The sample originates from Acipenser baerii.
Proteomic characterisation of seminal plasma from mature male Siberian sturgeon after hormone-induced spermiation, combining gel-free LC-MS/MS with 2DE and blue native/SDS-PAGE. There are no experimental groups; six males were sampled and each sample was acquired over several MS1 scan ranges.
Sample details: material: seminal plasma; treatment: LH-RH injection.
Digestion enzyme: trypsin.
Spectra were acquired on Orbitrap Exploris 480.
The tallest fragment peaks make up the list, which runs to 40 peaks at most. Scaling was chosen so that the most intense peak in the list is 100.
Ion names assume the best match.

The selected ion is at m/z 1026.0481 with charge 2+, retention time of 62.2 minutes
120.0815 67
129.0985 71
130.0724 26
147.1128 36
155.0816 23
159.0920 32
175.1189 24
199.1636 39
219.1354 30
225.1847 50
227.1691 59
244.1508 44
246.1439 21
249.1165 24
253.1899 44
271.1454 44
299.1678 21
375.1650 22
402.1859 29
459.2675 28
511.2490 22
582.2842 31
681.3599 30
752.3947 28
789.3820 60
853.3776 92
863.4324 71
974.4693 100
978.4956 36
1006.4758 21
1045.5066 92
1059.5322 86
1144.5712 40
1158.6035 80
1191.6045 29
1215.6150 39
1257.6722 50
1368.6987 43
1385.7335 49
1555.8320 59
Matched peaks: y1 (147.1128), y8 (974.4693), y9 (1045.5066), y10 (1144.5712), y11 (1215.6150), y16^2 (863.4324), internal PGINE (511.2490)
Candidates: {"ILVPGINEAVAPLTEEEEK": "90%"}
Mods: none | Formula: C91H151N21O32 | Mass error: -0.9 ppm | Bond coverage: 6 of 18 | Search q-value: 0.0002